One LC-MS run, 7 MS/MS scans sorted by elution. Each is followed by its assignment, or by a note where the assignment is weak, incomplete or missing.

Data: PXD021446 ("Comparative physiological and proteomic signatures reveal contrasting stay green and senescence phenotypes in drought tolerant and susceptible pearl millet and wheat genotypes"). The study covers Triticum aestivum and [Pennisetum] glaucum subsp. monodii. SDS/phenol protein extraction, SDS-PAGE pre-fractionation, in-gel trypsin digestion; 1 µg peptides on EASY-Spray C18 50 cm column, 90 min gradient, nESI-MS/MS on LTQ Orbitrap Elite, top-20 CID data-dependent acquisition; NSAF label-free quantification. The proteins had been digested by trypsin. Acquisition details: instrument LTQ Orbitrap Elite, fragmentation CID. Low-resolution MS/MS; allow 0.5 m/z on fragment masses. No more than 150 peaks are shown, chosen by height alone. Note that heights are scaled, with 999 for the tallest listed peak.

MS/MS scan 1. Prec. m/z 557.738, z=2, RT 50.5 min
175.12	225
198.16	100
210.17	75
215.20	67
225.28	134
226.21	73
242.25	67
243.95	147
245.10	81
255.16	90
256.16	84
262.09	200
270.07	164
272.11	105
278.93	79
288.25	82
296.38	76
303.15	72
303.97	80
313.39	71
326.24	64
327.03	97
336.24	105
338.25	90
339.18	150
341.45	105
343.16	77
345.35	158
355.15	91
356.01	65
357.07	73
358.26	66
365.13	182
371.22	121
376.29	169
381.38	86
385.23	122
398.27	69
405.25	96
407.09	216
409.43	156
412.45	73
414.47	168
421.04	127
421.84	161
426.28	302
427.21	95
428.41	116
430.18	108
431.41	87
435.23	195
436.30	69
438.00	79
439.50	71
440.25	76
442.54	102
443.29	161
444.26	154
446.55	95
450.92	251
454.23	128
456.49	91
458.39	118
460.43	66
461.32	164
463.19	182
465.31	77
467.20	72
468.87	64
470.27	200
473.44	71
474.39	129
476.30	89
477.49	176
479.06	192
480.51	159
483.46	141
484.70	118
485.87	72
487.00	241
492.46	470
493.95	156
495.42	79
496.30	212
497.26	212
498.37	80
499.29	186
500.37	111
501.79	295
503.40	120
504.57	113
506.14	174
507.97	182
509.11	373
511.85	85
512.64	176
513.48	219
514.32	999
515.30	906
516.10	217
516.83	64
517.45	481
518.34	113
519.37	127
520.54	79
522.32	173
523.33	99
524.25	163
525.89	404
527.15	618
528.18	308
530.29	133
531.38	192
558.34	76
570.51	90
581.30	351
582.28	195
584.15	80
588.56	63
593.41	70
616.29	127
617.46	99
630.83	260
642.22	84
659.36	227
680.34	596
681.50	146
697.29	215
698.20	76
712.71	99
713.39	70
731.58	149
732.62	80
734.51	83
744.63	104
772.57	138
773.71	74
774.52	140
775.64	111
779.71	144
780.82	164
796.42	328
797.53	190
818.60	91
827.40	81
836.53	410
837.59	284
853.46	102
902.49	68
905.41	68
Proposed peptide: MM(+15.99)GVVGM(+15.99)DSR - 0.45; M(+15.99)MGVVGM(+15.99)DSR - 0.40
Peaks accounted for, taking the likeliest candidate: {"175.12": "y(1)", "262.09": "y(2)", "336.24": "b(3)", "435.23": "b(4)", "436.30": "b(4) isotope", "492.46": "y(9)²⁺", "524.25": "y(4)", "581.30": "y(5)", "680.34": "y(6)", "681.50": "y(6) isotope", "836.53": "y(8)", "837.59": "y(8) isotope", "853.46": "b(8)"}

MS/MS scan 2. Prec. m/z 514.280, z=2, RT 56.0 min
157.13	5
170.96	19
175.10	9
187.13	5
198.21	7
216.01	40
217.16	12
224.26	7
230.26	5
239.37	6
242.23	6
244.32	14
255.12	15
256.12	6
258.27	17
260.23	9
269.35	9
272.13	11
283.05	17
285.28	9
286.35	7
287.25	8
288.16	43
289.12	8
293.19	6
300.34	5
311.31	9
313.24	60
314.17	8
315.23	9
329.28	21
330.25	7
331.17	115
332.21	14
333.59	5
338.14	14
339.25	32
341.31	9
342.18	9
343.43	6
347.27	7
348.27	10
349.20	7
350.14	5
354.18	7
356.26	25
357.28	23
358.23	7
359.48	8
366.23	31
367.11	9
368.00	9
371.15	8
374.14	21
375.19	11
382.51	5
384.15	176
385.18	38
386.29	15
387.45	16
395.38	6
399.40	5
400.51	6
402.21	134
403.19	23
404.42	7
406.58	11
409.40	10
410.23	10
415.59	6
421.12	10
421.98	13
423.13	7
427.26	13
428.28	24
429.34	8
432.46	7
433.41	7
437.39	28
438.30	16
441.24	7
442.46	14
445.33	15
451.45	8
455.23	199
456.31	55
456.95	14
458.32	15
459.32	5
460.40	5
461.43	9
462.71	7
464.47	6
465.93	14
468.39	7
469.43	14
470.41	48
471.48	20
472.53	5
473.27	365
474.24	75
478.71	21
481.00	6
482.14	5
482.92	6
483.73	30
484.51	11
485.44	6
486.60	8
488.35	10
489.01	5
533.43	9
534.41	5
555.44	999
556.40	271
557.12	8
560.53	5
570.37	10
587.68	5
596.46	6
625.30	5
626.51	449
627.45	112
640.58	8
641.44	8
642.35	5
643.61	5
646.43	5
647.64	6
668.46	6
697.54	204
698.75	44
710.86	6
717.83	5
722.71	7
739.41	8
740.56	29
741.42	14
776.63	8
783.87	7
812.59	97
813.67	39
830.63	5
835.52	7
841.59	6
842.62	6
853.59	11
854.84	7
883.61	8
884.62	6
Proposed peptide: SGADAAPAVIR - 0.99
Bond coverage: 5 of 10
Residues the ladder does not order: S1-A3, P7-V9, I10-R11
Peaks accounted for: {"288.16": "y(2)", "313.24": "b(4)-H2O", "331.17": "b(4)", "374.14": "a(5)", "384.15": "b(5)-H2O", "385.18": "b(5)-H2O isotope", "402.21": "b(5)", "403.19": "b(5) isotope", "455.23": "b(6)-H2O", "456.31": "b(6)-H2O isotope", "473.27": "b(6)", "474.24": "b(6) isotope", "555.44": "y(5)", "556.40": "y(5) isotope", "626.51": "y(6)", "627.45": "y(6) isotope", "697.54": "y(7)", "740.56": "b(9)", "741.42": "b(9) isotope", "812.59": "y(8)", "813.67": "y(8) isotope"}

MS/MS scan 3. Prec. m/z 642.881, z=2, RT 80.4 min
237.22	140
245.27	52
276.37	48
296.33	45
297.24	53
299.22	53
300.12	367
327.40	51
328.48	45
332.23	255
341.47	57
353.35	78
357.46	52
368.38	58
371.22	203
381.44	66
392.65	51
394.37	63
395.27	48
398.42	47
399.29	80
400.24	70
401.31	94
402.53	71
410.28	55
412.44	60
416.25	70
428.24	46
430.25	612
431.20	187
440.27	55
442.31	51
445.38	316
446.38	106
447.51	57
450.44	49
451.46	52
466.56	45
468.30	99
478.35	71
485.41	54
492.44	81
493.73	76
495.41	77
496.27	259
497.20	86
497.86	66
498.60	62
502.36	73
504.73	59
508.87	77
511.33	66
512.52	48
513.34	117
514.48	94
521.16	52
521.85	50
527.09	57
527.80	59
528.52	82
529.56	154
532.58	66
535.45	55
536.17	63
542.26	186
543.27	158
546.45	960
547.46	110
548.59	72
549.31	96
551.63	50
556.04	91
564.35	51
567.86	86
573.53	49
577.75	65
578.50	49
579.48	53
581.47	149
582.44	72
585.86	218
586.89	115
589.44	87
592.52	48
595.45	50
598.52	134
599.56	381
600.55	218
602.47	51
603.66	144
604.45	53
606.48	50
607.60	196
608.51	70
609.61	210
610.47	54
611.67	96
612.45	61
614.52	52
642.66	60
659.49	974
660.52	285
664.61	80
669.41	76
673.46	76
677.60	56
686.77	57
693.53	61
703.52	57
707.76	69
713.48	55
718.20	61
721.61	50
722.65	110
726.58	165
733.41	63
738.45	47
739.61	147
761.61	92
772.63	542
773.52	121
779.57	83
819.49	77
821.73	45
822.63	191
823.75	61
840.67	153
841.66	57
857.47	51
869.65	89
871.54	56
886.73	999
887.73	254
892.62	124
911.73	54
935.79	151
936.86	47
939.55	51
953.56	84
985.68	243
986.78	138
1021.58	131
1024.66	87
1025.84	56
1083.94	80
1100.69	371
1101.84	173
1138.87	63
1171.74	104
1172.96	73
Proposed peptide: IADVNLITIGQK - 0.99
Bond coverage: 9 of 11
Residues the ladder does not order: G10-K12
Peaks accounted for: {"300.12": "b(3)", "332.23": "y(3)", "371.22": "a(4)", "399.29": "b(4)", "445.38": "y(4)", "446.38": "y(4) isotope", "495.41": "b(5)-H2O", "496.27": "b(5)-NH3", "497.20": "b(5)-NH3 isotope", "513.34": "b(5)", "546.45": "y(5)", "547.46": "y(5) isotope", "659.49": "y(6)", "660.52": "y(6) isotope", "739.61": "b(7)", "772.63": "y(7)", "773.52": "y(7) isotope", "822.63": "b(8)-H2O", "823.75": "b(8)-H2O isotope", "840.67": "b(8)", "841.66": "b(8) isotope", "886.73": "y(8)", "887.73": "y(8) isotope", "953.56": "b(9)", "985.68": "y(9)", "986.78": "y(9) isotope", "1100.69": "y(10)", "1101.84": "y(10) isotope", "1171.74": "y(11)"}

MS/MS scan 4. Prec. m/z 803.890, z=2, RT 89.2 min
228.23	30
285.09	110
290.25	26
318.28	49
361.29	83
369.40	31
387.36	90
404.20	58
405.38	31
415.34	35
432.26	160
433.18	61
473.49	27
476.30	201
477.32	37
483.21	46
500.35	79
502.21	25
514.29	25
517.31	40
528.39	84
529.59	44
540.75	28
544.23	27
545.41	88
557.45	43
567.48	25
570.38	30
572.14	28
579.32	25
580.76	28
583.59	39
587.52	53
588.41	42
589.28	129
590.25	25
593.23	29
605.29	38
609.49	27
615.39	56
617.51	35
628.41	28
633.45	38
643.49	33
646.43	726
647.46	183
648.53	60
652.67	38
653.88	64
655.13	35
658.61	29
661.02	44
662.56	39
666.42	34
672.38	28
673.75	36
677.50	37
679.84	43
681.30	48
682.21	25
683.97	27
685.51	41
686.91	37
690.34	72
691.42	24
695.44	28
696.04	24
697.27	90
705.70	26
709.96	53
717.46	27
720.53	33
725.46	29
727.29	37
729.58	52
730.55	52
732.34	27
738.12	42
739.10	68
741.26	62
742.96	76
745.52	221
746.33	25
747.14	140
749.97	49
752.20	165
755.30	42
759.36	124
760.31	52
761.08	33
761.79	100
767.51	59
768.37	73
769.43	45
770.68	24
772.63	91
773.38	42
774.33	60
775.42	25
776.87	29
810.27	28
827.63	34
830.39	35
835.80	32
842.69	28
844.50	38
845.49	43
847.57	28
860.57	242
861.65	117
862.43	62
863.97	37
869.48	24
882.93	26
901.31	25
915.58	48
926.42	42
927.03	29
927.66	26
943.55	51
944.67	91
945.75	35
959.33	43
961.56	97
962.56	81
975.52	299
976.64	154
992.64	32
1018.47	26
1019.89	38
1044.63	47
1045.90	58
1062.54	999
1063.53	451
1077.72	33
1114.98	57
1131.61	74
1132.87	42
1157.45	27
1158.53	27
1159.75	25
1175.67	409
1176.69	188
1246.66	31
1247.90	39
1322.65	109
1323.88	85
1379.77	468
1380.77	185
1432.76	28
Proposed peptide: NIGFISDDVGLDADR - 0.99
Bond coverage: 14 of 14
Residues the ladder does not order: none
Peaks accounted for: {"228.23": "b(2)", "285.09": "b(3)", "290.25": "y(2)", "361.29": "y(3)", "415.34": "b(4)-NH3", "432.26": "b(4)", "433.18": "b(4) isotope", "476.30": "y(4)", "477.32": "y(4) isotope", "528.39": "b(5)-NH3", "545.41": "b(5)", "589.28": "y(5)", "590.25": "y(5) isotope", "615.39": "b(6)-NH3", "628.41": "y(6)-H2O", "646.43": "y(6)", "647.46": "y(6) isotope", "745.52": "y(7)", "746.33": "y(7) isotope", "747.14": "y(14)²⁺", "844.50": "b(8)-H2O", "845.49": "b(8)-NH3", "860.57": "y(8)", "861.65": "y(8) isotope", "943.55": "b(9)-H2O", "961.56": "b(9)", "975.52": "y(9)", "976.64": "y(9) isotope", "1018.47": "b(10)", "1062.54": "y(10)", "1063.53": "y(10) isotope", "1131.61": "b(11)", "1175.67": "y(11)", "1176.69": "y(11) isotope", "1246.66": "b(12)", "1322.65": "y(12)", "1379.77": "y(13)", "1380.77": "y(13) isotope", "1432.76": "b(14)"}

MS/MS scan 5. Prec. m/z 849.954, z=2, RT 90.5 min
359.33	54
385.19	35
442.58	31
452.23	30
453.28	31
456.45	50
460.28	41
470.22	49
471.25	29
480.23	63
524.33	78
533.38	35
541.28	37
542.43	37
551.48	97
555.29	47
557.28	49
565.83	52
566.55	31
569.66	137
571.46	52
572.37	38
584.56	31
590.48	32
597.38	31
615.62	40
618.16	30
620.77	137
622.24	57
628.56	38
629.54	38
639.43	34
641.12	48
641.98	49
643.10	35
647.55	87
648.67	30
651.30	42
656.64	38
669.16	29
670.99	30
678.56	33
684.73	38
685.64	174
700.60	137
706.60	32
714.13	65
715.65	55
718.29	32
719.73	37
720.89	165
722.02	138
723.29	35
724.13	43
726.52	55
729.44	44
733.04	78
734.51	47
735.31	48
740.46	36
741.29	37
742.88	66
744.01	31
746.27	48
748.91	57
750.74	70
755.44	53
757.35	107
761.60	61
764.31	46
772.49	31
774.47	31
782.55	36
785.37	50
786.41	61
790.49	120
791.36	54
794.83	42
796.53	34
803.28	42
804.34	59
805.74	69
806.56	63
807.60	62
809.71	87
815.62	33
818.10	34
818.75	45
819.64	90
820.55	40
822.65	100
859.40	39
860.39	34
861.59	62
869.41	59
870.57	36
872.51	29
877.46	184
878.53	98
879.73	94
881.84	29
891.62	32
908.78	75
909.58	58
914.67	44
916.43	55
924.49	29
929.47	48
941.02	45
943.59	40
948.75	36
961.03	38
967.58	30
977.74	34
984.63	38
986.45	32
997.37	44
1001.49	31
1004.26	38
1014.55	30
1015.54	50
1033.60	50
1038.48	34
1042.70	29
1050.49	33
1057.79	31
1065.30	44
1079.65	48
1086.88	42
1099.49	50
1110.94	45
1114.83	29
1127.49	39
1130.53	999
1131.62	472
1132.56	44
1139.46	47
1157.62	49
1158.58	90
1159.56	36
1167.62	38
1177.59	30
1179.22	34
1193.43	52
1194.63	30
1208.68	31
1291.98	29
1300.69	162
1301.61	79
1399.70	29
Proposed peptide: DALVGLPGVSGLSTEQR - 0.99
Bond coverage: 9 of 16
Residues the ladder does not order: D1-A2, G5-L6, G8-V9, G11-L12, T14-R17
Peaks accounted for: {"533.38": "y(4)", "551.48": "b(6)-H2O", "569.66": "b(6)", "700.60": "y(14)²⁺", "757.35": "y(15)²⁺", "790.49": "y(7)", "791.36": "y(7) isotope", "822.65": "b(9)", "877.46": "y(8)", "878.53": "y(8) isotope", "1033.60": "y(10)", "1079.65": "b(12)", "1130.53": "y(11)", "1131.62": "y(11) isotope", "1300.69": "y(13)", "1301.61": "y(13) isotope"}

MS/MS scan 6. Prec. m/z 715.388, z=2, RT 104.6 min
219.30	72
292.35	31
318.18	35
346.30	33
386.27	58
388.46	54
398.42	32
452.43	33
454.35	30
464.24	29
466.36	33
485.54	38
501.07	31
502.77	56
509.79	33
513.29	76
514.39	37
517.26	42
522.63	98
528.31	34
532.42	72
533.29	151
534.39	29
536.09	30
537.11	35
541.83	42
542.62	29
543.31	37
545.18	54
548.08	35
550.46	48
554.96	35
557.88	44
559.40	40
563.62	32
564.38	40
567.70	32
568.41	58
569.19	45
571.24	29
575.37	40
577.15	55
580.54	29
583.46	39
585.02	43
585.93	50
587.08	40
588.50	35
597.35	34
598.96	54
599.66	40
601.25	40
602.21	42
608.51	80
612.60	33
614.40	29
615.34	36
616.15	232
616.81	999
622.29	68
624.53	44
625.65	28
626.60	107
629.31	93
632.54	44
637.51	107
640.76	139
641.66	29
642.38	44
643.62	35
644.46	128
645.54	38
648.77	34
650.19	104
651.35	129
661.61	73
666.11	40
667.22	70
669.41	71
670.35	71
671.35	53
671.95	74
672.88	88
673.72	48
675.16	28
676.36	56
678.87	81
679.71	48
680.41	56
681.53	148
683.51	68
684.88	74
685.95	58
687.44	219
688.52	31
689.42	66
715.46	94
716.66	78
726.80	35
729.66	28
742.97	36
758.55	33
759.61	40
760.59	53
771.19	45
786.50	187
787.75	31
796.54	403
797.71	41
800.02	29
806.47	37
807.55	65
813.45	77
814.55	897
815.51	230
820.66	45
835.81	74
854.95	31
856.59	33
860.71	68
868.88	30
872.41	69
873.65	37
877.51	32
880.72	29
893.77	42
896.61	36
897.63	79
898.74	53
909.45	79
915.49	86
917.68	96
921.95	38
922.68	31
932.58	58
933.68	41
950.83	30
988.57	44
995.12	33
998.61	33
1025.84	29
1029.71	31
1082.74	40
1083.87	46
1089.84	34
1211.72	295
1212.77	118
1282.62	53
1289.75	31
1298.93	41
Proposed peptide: GLGLTAMGIPNSVSI - 0.90
Bond coverage: 5 of 14
Residues the ladder does not order: G1-T5, G8-I9, P10-V13, S14-I15
Peaks accounted for: {"219.30": "y(2)", "513.29": "b(6)", "644.46": "b(7)", "645.54": "b(7) isotope", "786.50": "y(8)", "796.54": "b(9)-H2O", "797.71": "b(9)-H2O isotope", "814.55": "b(9)", "815.51": "b(9) isotope", "917.68": "y(9)", "988.57": "y(10)", "1211.72": "b(13)", "1212.77": "b(13) isotope"}

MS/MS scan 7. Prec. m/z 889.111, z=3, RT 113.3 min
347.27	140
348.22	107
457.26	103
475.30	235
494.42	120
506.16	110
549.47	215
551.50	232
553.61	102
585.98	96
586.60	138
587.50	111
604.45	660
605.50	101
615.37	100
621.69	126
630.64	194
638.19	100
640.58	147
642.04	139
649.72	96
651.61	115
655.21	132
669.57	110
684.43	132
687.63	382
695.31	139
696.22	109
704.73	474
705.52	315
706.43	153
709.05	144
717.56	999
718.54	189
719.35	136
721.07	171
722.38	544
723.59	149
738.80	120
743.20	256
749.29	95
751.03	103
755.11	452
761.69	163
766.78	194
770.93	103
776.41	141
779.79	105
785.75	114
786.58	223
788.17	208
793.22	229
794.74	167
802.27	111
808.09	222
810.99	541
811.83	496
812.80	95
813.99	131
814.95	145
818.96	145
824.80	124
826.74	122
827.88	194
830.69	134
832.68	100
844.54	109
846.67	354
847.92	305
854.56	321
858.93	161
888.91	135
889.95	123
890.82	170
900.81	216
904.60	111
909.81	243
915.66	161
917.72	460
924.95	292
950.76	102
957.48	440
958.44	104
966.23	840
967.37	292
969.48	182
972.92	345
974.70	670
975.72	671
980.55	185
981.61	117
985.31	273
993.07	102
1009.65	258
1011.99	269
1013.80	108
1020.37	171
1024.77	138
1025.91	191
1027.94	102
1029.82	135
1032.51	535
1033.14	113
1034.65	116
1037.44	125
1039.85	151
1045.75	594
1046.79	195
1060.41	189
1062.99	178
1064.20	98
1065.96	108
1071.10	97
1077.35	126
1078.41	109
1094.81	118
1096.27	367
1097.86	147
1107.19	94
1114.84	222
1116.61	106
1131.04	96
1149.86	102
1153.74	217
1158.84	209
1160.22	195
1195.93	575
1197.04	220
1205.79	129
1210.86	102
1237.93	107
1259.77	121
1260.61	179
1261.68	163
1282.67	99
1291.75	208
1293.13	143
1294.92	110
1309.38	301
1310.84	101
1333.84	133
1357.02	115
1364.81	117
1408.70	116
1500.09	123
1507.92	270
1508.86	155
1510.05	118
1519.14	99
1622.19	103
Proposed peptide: SQDYDIGDGTTGVVVLAGSLLEQAEK - 0.99
Bond coverage: 14 of 25
Residues the ladder does not order: S1-Y4, D5-I6, G7-V13, E25-K26
Peaks accounted for: {"347.27": "y(3)", "494.42": "b(4)", "604.45": "y(5)", "605.50": "y(5) isotope", "704.73": "b(14)²⁺", "717.56": "y(6)", "718.54": "y(6) isotope", "722.38": "b(6)", "810.99": "b(16)²⁺", "830.69": "y(7)", "846.67": "b(17)²⁺", "917.72": "y(8)", "966.23": "b(20)-H2O²⁺", "972.92": "y(20)²⁺", "974.70": "y(9)", "1045.75": "y(10)", "1046.79": "y(10) isotope", "1096.27": "b(22)²⁺", "1158.84": "y(11)", "1160.22": "b(23)²⁺", "1195.93": "b(24)²⁺", "1357.02": "y(13)", "1408.70": "b(14)", "1507.92": "b(15)", "1508.86": "b(15) isotope"}